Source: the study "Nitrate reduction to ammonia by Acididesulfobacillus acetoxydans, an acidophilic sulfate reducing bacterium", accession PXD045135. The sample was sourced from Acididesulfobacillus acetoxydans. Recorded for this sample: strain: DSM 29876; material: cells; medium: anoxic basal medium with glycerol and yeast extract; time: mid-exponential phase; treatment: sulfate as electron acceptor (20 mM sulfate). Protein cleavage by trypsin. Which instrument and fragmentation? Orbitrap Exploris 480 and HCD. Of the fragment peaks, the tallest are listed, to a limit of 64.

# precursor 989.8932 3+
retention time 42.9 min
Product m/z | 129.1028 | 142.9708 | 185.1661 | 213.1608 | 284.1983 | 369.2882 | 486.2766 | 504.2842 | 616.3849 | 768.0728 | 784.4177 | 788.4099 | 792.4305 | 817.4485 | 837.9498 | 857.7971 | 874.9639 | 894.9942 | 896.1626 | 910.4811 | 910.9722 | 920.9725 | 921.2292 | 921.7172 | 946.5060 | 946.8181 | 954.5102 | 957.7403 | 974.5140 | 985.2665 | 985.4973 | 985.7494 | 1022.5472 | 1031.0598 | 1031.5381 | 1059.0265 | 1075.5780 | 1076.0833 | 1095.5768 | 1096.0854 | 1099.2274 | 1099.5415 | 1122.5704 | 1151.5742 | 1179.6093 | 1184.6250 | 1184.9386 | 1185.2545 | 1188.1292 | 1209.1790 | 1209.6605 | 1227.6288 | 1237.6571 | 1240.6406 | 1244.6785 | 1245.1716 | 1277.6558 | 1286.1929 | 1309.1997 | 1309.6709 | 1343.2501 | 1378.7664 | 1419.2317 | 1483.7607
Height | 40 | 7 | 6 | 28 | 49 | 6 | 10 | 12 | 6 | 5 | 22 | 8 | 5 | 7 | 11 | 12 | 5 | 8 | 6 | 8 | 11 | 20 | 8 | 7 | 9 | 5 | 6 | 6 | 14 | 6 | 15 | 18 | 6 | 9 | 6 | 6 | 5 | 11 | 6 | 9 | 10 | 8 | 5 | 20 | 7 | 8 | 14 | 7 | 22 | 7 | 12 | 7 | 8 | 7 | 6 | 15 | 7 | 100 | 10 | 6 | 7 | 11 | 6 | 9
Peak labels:
y8 784.4177
y12 1240.6406
y18^2 954.5102
y20^2 1075.5780
y24^2 1237.6571
y25^2 1286.1929
b2 213.1608
b3 284.1983
a2 185.1661
y20^2 13C 1076.0833
Top hit: VLALPGPAVLEVRIPSDEDVLPMVPGGAR - fairly high
Modified residues: none
Formula: C133H223N35O39S
Calculated mass: 2966.6263 Da
Matched intensity: 32%
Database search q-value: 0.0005
Taxon: Acididesulfobacillus acetoxydans
Observed mass: 2966.658 Da